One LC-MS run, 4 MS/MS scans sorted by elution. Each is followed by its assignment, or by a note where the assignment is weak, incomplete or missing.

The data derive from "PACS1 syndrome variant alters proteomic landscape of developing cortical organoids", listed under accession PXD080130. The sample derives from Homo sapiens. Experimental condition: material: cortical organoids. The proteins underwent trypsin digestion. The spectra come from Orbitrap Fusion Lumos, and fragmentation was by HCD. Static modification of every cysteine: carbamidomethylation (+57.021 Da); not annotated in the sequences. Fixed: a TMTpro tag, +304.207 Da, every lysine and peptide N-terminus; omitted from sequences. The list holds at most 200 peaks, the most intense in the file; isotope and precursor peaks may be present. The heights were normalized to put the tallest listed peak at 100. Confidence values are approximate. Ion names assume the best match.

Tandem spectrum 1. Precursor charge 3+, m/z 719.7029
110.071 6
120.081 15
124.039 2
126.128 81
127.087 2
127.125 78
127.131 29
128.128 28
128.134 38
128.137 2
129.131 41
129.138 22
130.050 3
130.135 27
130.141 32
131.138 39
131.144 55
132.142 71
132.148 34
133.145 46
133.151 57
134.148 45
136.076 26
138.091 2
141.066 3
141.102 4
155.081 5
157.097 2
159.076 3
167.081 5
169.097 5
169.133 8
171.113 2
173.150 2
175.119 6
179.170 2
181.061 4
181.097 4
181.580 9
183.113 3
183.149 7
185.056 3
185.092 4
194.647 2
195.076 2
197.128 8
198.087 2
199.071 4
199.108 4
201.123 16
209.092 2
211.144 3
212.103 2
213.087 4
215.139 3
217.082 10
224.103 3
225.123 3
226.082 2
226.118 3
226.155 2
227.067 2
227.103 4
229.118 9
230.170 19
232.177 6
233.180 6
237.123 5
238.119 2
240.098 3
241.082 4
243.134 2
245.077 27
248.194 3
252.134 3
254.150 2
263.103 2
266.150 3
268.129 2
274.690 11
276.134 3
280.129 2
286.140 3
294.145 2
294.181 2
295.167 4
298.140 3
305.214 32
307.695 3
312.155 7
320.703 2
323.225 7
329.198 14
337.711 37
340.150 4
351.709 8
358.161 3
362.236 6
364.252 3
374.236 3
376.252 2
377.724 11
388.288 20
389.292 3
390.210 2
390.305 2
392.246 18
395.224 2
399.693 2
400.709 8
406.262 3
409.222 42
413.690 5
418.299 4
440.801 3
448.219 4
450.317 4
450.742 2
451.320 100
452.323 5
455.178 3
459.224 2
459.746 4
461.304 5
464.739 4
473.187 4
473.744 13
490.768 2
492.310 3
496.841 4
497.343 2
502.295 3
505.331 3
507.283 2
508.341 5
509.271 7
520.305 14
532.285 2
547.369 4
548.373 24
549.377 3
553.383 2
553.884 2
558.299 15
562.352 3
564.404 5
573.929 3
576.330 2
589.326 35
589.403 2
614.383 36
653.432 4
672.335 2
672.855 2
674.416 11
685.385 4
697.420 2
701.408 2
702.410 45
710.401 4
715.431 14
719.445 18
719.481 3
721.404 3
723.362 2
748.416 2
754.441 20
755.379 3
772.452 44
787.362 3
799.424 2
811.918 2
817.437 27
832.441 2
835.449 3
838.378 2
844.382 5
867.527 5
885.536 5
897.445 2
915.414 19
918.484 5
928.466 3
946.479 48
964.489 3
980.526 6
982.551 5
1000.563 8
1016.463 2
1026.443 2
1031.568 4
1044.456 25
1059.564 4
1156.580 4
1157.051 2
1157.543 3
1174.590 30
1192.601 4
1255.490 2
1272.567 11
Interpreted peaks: 451.320 [y1] | 614.383 [y2] | 307.695 [y2^2] | 715.431 [y3] | 772.452 [y4] | 885.536 [y5] | 1000.563 [y6] | 392.246 [b1] | 520.305 [b2] | 915.414 [b5] | 1044.456 [b6] | 1272.567 [b8] | 697.420 [y3-H2O] | 754.441 [y4-H2O] | 377.724 [y4-H2O^2] | 867.527 [y5-H2O] | 982.551 [y6-H2O] | 502.295 [b2-H2O] | 589.326 [b3-H3PO4] | 702.410 [b4-H3PO4] | 817.437 [b5-H3PO4] | 946.479 [b6-H3PO4] | 1026.443 [b6-H2O] | 1059.564 [b7-H3PO4] | 1174.590 [b8-H3PO4] | 364.252 [a1] | 492.310 [a2] | 1016.463 [a6] | 141.066 [int(GT-H2O)] | 159.076 [int(GT)] | 171.113 [int(IG)] | 201.123 [int(ID-CO)] | 215.139 [int(EI-CO)] | 217.082 [int(DE-CO)] | 225.123 [int(EI-H2O)] | 227.067 [int(DE-H2O)] | 229.118 [int(ID)] | 243.134 [int(EI)] | 245.077 [int(DE)] | 286.140 [int(DIG)] | 340.150 [int(IDE-H2O)] | 358.161 [int(IDE)] | 473.187 [int(DEID)] | 136.076 [Imm-Y] | 305.214 [cleaved tag] | 126.128 [reporter ion] | 127.125 [reporter ion] | 127.131 [reporter ion] | 128.128 [reporter ion] | 128.134 [reporter ion] | 128.137 [reporter ion] | 129.131 [reporter ion] | 129.138 [reporter ion] | 130.135 [reporter ion] | 130.141 [reporter ion] | 131.138 [reporter ion] | 131.144 [reporter ion] | 132.142 [reporter ion] | 132.148 [reporter ion] | 133.145 [reporter ion] | 133.151 [reporter ion] | 134.148 [reporter ion] | 452.323 [y1+i]
Proposed peptide: SQS(+79.97)IDEIDIGTYK
Confidence in the match: 0.99
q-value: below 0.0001 | Stretches of unproven order: S3-D5

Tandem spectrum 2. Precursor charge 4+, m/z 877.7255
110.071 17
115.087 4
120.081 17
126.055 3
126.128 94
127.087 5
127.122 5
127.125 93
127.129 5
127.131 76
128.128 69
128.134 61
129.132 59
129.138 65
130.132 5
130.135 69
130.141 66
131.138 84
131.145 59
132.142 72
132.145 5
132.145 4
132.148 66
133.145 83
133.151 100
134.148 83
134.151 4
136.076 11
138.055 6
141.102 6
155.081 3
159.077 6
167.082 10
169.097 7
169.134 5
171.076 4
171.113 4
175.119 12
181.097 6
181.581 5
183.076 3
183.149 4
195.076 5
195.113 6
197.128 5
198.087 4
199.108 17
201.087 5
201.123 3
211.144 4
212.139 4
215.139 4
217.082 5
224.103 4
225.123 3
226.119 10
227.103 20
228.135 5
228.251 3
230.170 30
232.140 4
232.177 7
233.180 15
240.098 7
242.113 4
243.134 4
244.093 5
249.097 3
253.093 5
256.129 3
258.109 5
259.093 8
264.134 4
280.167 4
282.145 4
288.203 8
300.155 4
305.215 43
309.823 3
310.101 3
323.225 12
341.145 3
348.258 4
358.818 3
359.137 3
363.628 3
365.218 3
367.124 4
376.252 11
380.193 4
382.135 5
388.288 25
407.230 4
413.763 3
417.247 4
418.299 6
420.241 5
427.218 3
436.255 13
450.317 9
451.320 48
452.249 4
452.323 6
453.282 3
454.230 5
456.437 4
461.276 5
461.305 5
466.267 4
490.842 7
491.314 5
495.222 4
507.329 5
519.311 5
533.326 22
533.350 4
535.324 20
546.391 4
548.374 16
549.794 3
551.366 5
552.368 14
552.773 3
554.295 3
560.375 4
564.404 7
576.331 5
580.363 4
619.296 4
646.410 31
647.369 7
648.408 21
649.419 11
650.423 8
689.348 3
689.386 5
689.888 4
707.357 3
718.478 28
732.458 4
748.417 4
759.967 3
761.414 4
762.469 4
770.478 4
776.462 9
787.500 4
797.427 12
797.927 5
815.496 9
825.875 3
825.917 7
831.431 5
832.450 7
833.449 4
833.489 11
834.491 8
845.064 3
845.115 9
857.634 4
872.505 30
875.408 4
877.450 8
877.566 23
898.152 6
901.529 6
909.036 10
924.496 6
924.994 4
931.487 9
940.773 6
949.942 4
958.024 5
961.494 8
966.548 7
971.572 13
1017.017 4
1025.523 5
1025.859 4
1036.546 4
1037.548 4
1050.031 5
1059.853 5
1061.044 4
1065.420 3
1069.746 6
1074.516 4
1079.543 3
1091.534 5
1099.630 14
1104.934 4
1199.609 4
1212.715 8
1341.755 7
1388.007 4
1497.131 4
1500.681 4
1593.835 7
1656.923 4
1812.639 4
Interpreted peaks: 451.320 [y1] | 564.404 [y2] | 718.478 [y4] | 958.024 [y11^2] | 418.299 [b1] | 533.326 [b2] | 646.410 [b3] | 872.505 [b5] | 971.572 [b6] | 1099.630 [b7] | 1212.715 [b8] | 1341.755 [b9] | 1593.835 [b11] | 797.427 [b11^2] | 546.391 [y2-H2O] | 787.500 [y5-H3PO4] | 909.036 [y11-H3PO4^2] | 966.548 [y12-H3PO4^2] | 380.193 [int(IEH)] | 382.135 [int(EHD)] | 454.230 [int(PEVQ)] | 495.222 [int(IEHD)] | 901.529 [int(PELEK)] | 110.071 [Imm-H] | 305.215 [cleaved tag] | 126.128 [reporter ion] | 127.122 [reporter ion] | 127.125 [reporter ion] | 127.129 [reporter ion] | 127.131 [reporter ion] | 128.128 [reporter ion] | 128.134 [reporter ion] | 129.132 [reporter ion] | 129.138 [reporter ion] | 130.132 [reporter ion] | 130.135 [reporter ion] | 130.141 [reporter ion] | 131.138 [reporter ion] | 131.145 [reporter ion] | 132.142 [reporter ion] | 132.145 [reporter ion] | 132.145 [reporter ion] | 132.148 [reporter ion] | 133.145 [reporter ion] | 133.151 [reporter ion] | 134.148 [reporter ion] | 134.151 [reporter ion] | 452.323 [y1+i] | 797.927 [b11^2+i]
Proposed peptide: IDLPEVQIEHDPELEKES(+79.97)PGLK
Confidence in the match: 0.99
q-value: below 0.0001 | Stretches of unproven order: P4-E5, H10-D11, P12-S18, P19-G20

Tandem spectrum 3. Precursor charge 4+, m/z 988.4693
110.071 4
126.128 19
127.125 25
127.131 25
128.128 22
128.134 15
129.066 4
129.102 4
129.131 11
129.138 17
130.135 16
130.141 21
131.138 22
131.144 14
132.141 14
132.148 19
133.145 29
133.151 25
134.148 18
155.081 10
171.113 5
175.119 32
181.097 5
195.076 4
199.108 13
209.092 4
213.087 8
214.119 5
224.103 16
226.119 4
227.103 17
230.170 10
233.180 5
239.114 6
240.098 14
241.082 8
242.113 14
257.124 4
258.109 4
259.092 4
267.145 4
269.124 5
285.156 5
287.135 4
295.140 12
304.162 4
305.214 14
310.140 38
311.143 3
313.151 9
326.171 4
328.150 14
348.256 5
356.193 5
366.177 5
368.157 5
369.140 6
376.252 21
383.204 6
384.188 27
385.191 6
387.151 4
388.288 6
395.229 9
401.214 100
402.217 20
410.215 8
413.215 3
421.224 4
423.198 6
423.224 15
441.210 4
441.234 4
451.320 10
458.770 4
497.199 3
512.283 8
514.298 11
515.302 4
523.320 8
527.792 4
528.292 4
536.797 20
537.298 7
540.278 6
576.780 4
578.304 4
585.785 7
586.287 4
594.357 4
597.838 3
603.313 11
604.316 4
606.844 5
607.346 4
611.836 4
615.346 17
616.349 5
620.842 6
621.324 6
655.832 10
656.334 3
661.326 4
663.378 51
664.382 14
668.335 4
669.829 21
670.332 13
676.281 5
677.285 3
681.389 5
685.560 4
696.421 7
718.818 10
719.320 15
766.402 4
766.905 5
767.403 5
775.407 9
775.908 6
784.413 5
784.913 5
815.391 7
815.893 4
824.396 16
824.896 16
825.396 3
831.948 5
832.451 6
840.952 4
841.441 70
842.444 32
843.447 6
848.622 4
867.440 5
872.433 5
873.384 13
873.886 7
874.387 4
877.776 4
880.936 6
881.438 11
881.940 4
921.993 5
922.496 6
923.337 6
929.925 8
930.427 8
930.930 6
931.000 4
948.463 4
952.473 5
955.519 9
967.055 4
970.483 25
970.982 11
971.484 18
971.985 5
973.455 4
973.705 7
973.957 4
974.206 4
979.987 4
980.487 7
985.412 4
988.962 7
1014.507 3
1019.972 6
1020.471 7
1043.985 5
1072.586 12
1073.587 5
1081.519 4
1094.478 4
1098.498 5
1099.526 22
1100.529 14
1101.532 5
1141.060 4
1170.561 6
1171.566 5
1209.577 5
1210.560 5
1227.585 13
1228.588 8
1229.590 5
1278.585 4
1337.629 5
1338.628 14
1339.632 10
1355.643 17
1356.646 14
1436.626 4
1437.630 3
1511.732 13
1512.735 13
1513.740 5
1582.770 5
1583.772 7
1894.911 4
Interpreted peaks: 175.119 [y1] | 304.162 [y2] | 401.214 [y3] | 514.298 [y4] | 615.346 [y5] | 841.441 [y7] | 421.224 [y7^2] | 970.483 [y8] | 1099.526 [y9] | 1227.585 [y10] | 1355.643 [y11] | 1511.732 [y13] | 1582.770 [y14] | 1894.911 [y18] | 376.252 [b1] | 523.320 [b2] | 594.357 [b3] | 1014.507 [b6] | 1436.626 [b10] | 718.818 [b10^2] | 873.384 [b13^2] | 929.925 [b14^2] | 287.135 [y2-NH3] | 383.204 [y3-H2O] | 384.188 [y3-NH3] | 952.473 [y8-H2O] | 1081.519 [y9-H2O] | 1210.560 [y10-NH3] | 1337.629 [y11-H2O] | 663.378 [b4-H3PO4] | 458.770 [b6-H3PO4^2] | 1170.561 [b8-H3PO4] | 585.785 [b8-H3PO4^2] | 669.829 [b10-H3PO4^2] | 824.396 [b13-H3PO4^2] | 880.936 [b14-H3PO4^2] | 979.987 [b16-H3PO4^2] | 1019.972 [b16-H2O^2] | 348.256 [a1] | 129.066 [int(AG)] | 155.081 [int(PG)] | 171.113 [int(PT-CO)] | 181.097 [int(PT-H2O)] | 199.108 [int(PT)] | 209.092 [int(EP-H2O)] | 213.087 [int(PD)] | 224.103 [int(PGS-H2O)] | 227.103 [int(EP)] | 240.098 [int(QE-H2O)] | 241.082 [int(EE-H2O)] | 242.113 [int(PGS)] | 257.124 [int(QQ)] | 258.109 [int(QE)] | 259.092 [int(EE)] | 285.156 [int(GVQ)] | 310.140 [int(PPD)] | 313.151 [int(PGSA)] | 326.171 [int(PDL)] | 328.150 [int(PET)] | 356.193 [int(VQQ)] | 369.140 [int(QEE-H2O)] | 387.151 [int(QEE)] | 413.215 [int(GVQQ)] | 423.224 [int(PPDL)] | 441.210 [int(PGSAAG)] | 441.234 [int(PETI)] | 621.324 [int(PPDLPT)] | 676.281 [int(PRSS(+79.97)PA)] | 305.214 [cleaved tag] | 126.128 [reporter ion] | 127.125 [reporter ion] | 127.131 [reporter ion] | 128.128 [reporter ion] | 128.134 [reporter ion] | 129.131 [reporter ion] | 129.138 [reporter ion] | 130.135 [reporter ion] | 130.141 [reporter ion] | 131.138 [reporter ion] | 131.144 [reporter ion] | 132.141 [reporter ion] | 132.148 [reporter ion] | 133.145 [reporter ion] | 133.151 [reporter ion] | 134.148 [reporter ion] | 311.143 [int(PPD)+i] | 385.191 [y3-NH3+i] | 402.217 [y3+i] | 515.302 [y4+i] | 586.287 [b8-H3PO4^2+i] | 616.349 [y5+i] | 664.382 [b4-H3PO4+i] | 670.332 [b10-H3PO4^2+i] | 677.285 [int(PRSS(+79.97)PA)+i] | 719.320 [b10^2+i] | 824.896 [b13-H3PO4^2+i] | 825.396 [b13-H3PO4^2+2i] | 842.444 [y7+i] | 843.447 [y7+2i] | 873.886 [b13^2+i] | 874.387 [b13^2+2i] | 881.438 [b14-H3PO4^2+i] | 881.940 [b14-H3PO4^2+2i] | 930.427 [b14^2+i] | 930.930 [b14^2+2i] | 971.484 [y8+i] | 980.487 [b16-H3PO4^2+i] | 1020.471 [b16-H2O^2+i] | 1100.529 [y9+i] | 1101.532 [y9+2i] | 1171.566 [b8-H3PO4+i] | 1228.588 [y10+i] | 1229.590 [y10+2i] | 1356.646 [y11+i] | 1437.630 [b10+i] | 1512.735 [y13+i] | 1513.740 [y13+2i] | 1583.772 [y14+i]
Proposed peptide: AFAS(+79.97)PRSS(+79.97)PAPPDLPTPGSAAGVQQEEPETIPER
Confidence in the match: 0.55
Close rivals: AFASPRS(+79.97)S(+79.97)PAPPDLPTPGSAAGVQQEEPETIPER [0.30]; AFAS(+79.97)PRS(+79.97)SPAPPDLPTPGSAAGVQQEEPETIPER [0.10]

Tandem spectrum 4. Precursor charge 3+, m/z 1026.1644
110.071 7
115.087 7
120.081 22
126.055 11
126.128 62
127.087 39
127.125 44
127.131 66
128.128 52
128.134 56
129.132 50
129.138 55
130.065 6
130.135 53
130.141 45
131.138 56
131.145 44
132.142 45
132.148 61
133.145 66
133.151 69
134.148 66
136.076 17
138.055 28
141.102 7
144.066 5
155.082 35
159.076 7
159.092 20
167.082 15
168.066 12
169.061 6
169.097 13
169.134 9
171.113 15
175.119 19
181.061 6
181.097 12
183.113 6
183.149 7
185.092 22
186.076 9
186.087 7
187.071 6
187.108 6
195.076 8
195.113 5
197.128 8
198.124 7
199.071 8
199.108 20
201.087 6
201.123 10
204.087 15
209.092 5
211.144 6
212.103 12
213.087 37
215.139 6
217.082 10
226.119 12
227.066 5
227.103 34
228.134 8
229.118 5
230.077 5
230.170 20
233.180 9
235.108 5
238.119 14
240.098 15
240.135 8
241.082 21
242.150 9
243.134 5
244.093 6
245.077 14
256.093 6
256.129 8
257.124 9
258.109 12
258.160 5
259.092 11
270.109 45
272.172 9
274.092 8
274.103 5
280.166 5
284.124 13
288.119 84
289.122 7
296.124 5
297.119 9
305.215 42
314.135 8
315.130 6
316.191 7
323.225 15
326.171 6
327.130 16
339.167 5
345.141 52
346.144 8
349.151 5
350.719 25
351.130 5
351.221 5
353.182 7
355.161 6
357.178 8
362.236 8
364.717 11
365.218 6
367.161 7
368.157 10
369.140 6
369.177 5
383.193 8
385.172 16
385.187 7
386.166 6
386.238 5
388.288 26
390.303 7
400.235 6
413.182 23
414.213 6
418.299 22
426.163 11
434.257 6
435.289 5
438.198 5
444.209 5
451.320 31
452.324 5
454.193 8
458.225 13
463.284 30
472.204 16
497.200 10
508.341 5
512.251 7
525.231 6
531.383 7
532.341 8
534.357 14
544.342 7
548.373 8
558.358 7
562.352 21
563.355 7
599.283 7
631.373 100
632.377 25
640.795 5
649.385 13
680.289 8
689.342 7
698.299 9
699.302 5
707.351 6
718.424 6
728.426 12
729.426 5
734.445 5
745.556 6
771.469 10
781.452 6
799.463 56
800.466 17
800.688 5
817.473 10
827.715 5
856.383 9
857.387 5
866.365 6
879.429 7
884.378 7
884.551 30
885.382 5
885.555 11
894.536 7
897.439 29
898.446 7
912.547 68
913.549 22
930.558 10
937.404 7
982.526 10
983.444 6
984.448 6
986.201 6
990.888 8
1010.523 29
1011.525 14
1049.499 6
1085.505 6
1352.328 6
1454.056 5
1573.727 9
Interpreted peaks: 288.119 [y3] | 345.141 [y4] | 458.225 [y5] | 362.236 [b1] | 463.284 [b2] | 562.352 [b3] | 897.439 [b6] | 1010.523 [b7] | 270.109 [y3-H2O] | 327.130 [y4-H2O] | 544.342 [b3-H2O] | 631.373 [b4-H3PO4] | 728.426 [b5-H3PO4] | 799.463 [b6-H3PO4] | 879.429 [b6-H2O] | 912.547 [b7-H3PO4] | 435.289 [a2] | 534.357 [a3] | 982.526 [a7] | 238.119 [int(PTG-H2O)] | 242.150 [int(GAL)] | 256.093 [int(GES-H2O)] | 256.129 [int(PTG)] | 257.124 [int(QGA)] | 274.103 [int(GES)] | 296.124 [int(ESP-H2O)] | 297.119 [int(EQG-H2O)] | 314.135 [int(ESP)] | 315.130 [int(EQG)] | 339.167 [int(VQE-H2O)] | 357.178 [int(VQE)] | 368.157 [int(QEQ-H2O)] | 383.193 [int(LGPD)] | 385.172 [int(PTGE)] | 386.166 [int(QEQ)] | 413.182 [int(PEW)] | 414.213 [int(WVQ)] | 472.204 [int(PTGES)] | 512.251 [int(PEWV)] | 159.092 [Imm-W] | 305.215 [cleaved tag] | 126.128 [reporter ion] | 127.125 [reporter ion] | 127.131 [reporter ion] | 128.128 [reporter ion] | 128.134 [reporter ion] | 129.132 [reporter ion] | 129.138 [reporter ion] | 130.135 [reporter ion] | 130.141 [reporter ion] | 131.138 [reporter ion] | 131.145 [reporter ion] | 132.142 [reporter ion] | 132.148 [reporter ion] | 133.145 [reporter ion] | 133.151 [reporter ion] | 134.148 [reporter ion] | 289.122 [y3+i] | 346.144 [y4+i] | 563.355 [b3+i] | 632.377 [b4-H3PO4+i] | 729.426 [b5-H3PO4+i] | 800.466 [b6-H3PO4+i] | 898.446 [b6+i] | 913.549 [b7-H3PO4+i] | 1011.525 [b7+i]
Proposed peptide: GTVS(+79.97)PALPTGESPEWVQEQGALLGPDG
Confidence in the match: 0.90
Stretches of unproven order: S4-A6, P8-L22, P25-G27